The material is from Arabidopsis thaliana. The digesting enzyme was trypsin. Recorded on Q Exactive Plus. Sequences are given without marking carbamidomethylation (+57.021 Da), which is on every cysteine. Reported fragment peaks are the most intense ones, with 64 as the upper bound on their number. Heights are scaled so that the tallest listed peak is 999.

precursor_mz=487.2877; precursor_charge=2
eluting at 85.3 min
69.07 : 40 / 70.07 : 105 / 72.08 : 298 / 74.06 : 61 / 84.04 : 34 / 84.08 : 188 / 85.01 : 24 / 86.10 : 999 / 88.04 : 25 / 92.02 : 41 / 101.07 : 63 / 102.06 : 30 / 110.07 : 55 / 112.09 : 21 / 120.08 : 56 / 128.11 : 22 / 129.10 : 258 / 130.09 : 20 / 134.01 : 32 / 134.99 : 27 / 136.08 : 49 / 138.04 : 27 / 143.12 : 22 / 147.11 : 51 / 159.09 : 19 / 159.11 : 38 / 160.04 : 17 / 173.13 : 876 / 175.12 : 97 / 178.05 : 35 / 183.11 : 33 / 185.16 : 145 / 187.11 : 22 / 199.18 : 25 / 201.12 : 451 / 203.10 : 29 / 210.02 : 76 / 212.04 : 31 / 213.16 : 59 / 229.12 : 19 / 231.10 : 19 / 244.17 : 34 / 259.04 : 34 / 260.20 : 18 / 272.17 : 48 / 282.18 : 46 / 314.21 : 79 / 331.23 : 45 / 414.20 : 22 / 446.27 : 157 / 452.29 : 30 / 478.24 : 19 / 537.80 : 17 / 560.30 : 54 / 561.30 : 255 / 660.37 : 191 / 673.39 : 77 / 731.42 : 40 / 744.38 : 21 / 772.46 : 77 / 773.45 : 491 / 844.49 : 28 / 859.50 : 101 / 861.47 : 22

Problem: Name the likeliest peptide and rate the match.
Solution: TVLVDALSR
Confidence: almost certain

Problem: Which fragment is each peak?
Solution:
y1	175.12
y4	446.27
y5	561.30
y6	660.37
y7	773.45
b2	201.12
b3	314.21
b2-H2O	183.11
a1	74.06
a2	173.13
internal VL-CO	185.16
internal VL	213.16
Imm-V	72.08
Imm-L/I	86.10
Imm-D	88.04
Imm-R-NH3	112.09